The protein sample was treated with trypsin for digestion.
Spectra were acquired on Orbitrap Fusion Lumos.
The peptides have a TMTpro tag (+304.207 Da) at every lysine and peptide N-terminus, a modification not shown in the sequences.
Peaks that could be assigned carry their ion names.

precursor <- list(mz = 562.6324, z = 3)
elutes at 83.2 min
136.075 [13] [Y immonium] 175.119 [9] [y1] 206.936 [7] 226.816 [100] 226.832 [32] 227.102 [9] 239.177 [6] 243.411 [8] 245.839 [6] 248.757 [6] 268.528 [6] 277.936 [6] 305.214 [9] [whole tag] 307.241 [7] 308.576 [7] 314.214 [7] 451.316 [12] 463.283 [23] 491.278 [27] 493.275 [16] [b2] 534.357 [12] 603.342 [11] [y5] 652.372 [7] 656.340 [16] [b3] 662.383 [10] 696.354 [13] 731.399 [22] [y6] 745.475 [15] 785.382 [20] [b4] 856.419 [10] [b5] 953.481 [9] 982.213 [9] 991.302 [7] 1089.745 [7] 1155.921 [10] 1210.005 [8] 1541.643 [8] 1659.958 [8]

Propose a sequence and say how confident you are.
  MGYEAVQSLLDR - 99%